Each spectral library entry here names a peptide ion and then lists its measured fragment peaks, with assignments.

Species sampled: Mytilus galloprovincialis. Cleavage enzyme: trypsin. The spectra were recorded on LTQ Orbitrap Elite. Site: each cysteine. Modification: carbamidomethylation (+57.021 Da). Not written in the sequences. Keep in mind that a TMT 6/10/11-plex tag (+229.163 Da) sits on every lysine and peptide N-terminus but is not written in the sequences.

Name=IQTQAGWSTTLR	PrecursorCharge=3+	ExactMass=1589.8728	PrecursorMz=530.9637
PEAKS
[159.091] 999 [immonium W];
[471.312] 906 [b2];
[343.254] 766 [b1];
[577.330] 757 [y5];
[230.170] 740 [intact tag];
[255.248] 472;
[820.429] 400 [y7];
[253.254] 393;
[572.359] 390 [b3];
[700.418] 369 [b4];
[253.241] 336;
[255.261] 322;
[554.349] 321 [b3-H2O];
[175.119] 312 [y1];
[315.259] 306 [a1];
[259.122] 294;
[110.071] 262;
[261.268] 246;
[257.255] 230;
[360.281] 222;
[891.467] 221 [y8];
[248.180] 209;
[259.261] 202;
[476.307] 172;
[528.334] 170;
[101.071] 168 [immonium Q];
[376.275] 166;
[763.408] 165 [y6];
[257.267] 159;
[544.365] 145 [a3];
[613.368] 144;
[271.176] 140 [y2-NH3];
[490.298] 123 [y4];
[589.389] 117;
[167.081] 116;
[672.424] 113 [a4];
[329.240] 113;
[216.114] 106 [GW-CO internal];
[277.679] 106;
[541.310] 106;
[244.108] 105 [GW internal];
[132.081] 105;
[169.134] 100;
[288.204] 100 [y2];
[158.092] 92 [y1-NH3];
[828.472] 90 [b6];
[932.531] 88;
[559.321] 87 [y5-H2O];
[1476.048] 85;
[806.954] 84;
[389.252] 82 [y3];
[802.417] 76 [y7-H2O];
[301.245] 75;
[185.092] 74;
[187.087] 74;
[272.125] 74;
[170.060] 74;
[861.755] 74;
[187.144] 72;
[567.318] 70;
[443.318] 68 [a2];
[771.454] 68 [b5];
[199.215] 68;
[668.380] 66
Confidence: 0.99

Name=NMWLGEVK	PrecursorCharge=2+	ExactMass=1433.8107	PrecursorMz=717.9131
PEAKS
[255.248] 999;
[259.274] 721;
[253.241] 712;
[255.261] 684;
[230.170] 573 [intact tag];
[253.254] 472;
[344.213] 468 [b1];
[259.262] 349;
[475.253] 342 [b2];
[661.407] 225 [y4];
[661.332] 215 [b3];
[376.276] 214 [y1];
[447.258] 207 [a2];
[633.338] 146 [a3];
[774.489] 139 [y5];
[316.218] 138 [a1];
[960.474] 111 [b6];
[475.344] 105 [y2];
[774.414] 102 [b4];
[831.437] 84 [b5];
[1277.685] 78;
[932.482] 77 [a6];
[186.153] 68;
[960.566] 63 [y6];
[1434.823] 62 [precursor];
[173.149] 57;
[1279.705] 54;
[604.387] 52 [y3];
[188.160] 50;
[159.092] 49 [immonium W];
[351.311] 46;
[318.126] 43;
[746.422] 41 [a4];
[480.312] 37;
[1091.601] 33 [y7];
[367.229] 30;
[1276.693] 28;
[616.311] 27;
[377.187] 26;
[248.181] 25;
[1059.545] 24 [b7];
[290.132] 24;
[841.473] 22;
[627.377] 19;
[120.081] 18;
[272.175] 18;
[229.167] 18;
[136.075] 18;
[300.155] 18 [LGE internal];
[1205.644] 17;
[311.238] 17;
[110.071] 17;
[247.197] 17;
[373.163] 16;
[320.137] 15;
[343.209] 15;
[803.443] 15 [a5];
[441.312] 14;
[643.395] 14 [y4-H2O];
[619.375] 14;
[300.171] 14;
[246.091] 13;
[175.156] 13;
[259.122] 13
Confidence: 0.99

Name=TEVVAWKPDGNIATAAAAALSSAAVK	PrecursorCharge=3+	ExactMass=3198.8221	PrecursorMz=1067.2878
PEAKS
[253.256] 999;
[230.172] 666 [intact tag];
[261.270] 629;
[255.263] 514;
[251.249] 415;
[255.250] 361;
[257.256] 354;
[259.263] 350;
[376.278] 229 [y1];
[658.400] 203 [b4];
[729.435] 196 [b5];
[559.332] 168 [b3];
[915.518] 163 [b6];
[460.264] 163 [b2];
[704.454] 140 [y5];
[259.276] 131;
[1118.673] 127;
[531.337] 123 [a3];
[1409.998] 121;
[617.422] 120 [y4];
[1916.330] 116;
[475.346] 116 [y2];
[791.485] 115 [y6];
[742.929] 112 [b9^2];
[1042.589] 101;
[248.182] 100;
[1247.613] 99;
[1418.659] 98;
[678.857] 94;
[546.385] 94 [y3];
[1221.448] 94;
[1499.827] 93;
[1027.818] 89;
[869.498] 88;
[476.322] 87;
[1017.392] 83;
[920.532] 81 [b13^2];
[987.748] 78;
[1221.888] 78;
[186.154] 77;
[221.700] 77;
[818.452] 75;
[552.695] 74;
[882.684] 71;
[368.299] 69;
[450.026] 69;
[526.028] 67;
[124.343] 66;
[109.649] 63;
[171.708] 63;
[347.881] 62;
[180.424] 62;
[471.648] 62;
[381.671] 62;
[136.077] 61;
[474.444] 61;
[315.718] 59;
[338.937] 59;
[147.738] 59;
[379.609] 59;
[250.272] 58;
[358.934] 58;
[198.771] 58;
[275.500] 57
Confidence: 0.99